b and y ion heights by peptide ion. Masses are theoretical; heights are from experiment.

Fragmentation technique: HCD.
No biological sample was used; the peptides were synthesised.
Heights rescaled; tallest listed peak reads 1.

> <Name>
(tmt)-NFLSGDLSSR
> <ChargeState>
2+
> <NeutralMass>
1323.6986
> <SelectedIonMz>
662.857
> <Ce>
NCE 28
# Product m/z|intensity|Annotation
175.119|0.13|y1+
344.213|0.11|b1+
349.183|0.01|y3+
462.267|1.00|y4+
491.282|0.09|b2+
604.366|0.10|b3+
634.315|0.03|y6+
691.398|0.04|b4+
721.348|0.07|y7+
748.419|0.02|b5+
834.432|0.07|y8+
863.446|0.71|b6+
976.530|0.06|b7+
981.500|0.06|y9+
1063.562|0.03|b8+
1150.594|0.05|b9+
//

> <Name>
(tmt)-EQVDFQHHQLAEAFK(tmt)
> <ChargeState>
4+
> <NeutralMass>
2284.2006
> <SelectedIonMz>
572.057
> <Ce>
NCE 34
# Product m/z|intensity|Annotation
262.176|0.24|y2++
297.694|0.02|y3++
359.213|0.04|b1+
376.276|1.00|y1+
417.542|0.02|b8+++
460.228|0.48|b9+++
487.271|0.14|b2+
497.923|0.22|b10+++
521.602|0.15|b11+++
523.344|0.63|y2+
557.280|0.09|b7++
564.616|0.09|b12+++
586.340|0.03|b3+
588.295|0.03|b13+++
594.381|0.30|y3+
625.809|0.21|b8++
689.839|0.33|b9++
701.367|0.13|b4+
723.424|0.13|y4+
746.381|0.14|b10++
781.899|0.11|b11++
794.461|0.05|y5+
846.421|0.11|b12++
848.435|0.02|b5+
881.939|0.04|b13++
976.494|0.05|b6+
1113.553|0.05|b7+
//

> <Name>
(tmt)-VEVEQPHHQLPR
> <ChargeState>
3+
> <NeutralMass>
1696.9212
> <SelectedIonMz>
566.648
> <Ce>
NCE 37
# Product m/z|intensity|Annotation
175.119|0.17|y1+
272.172|0.26|y2+
325.690|0.28|y5++
329.239|0.11|b1+
385.256|0.17|y3+
394.220|0.18|y6++
442.746|0.18|y7++
458.281|0.42|b2+
513.314|0.52|y4+
524.785|0.10|b7++
557.350|0.54|b3+
593.314|0.08|b8++
620.831|0.02|y10++
650.373|1.00|y5+
657.344|0.15|b9++
685.352|0.04|y11++
686.392|0.81|b4+
713.886|0.03|b10++
762.412|0.03|b11++
787.432|0.37|y6+
814.451|0.74|b5+
884.485|0.44|y7+
911.504|0.03|b6+
1012.544|0.05|y8+
1048.562|0.11|b7+
1141.586|0.05|y9+
1240.655|0.01|y10+
//